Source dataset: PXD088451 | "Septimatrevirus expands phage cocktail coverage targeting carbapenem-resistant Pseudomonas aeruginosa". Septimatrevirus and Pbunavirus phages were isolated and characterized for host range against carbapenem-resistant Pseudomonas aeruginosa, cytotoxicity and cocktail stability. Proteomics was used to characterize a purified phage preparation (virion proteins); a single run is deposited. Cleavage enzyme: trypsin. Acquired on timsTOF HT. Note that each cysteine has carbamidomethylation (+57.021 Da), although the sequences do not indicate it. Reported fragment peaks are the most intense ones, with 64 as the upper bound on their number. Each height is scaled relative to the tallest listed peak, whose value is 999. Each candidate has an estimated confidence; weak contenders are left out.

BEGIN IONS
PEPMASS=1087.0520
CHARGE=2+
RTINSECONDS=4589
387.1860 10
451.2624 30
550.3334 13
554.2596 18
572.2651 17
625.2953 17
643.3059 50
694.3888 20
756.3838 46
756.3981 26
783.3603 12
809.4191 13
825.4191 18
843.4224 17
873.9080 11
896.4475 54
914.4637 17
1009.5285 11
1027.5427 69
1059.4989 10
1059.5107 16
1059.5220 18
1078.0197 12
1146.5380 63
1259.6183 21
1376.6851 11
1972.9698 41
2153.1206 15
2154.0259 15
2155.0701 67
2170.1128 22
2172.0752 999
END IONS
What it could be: {"SLADGQALSAISYSDGSVLYR": "99%"}
Modified residues: none; Error: +9.0 ppm; Intensity explained: 32%; Bond coverage: 14 of 20; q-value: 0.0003; Stretches of unproven order: S1-L2, A3-D4, G5-Q6, G16-S17, L19-R21
Peak assignments:
387.1860 → b4
451.2624 → y3
550.3334 → y4
554.2596 → b6-H2O
572.2651 → b6
625.2953 → b7-H2O
643.3059 → b7
694.3888 → y6
756.3838 → b8
809.4191 → y7
825.4191 → b9-H2O
843.4224 → b9
896.4475 → y8
914.4637 → b10
1009.5285 → b11-H2O
1027.5427 → b11
1059.5107 → y9
1078.0197 → precursor-H2O²⁺
1146.5380 → y10
1259.6183 → y11
1972.9698 → y19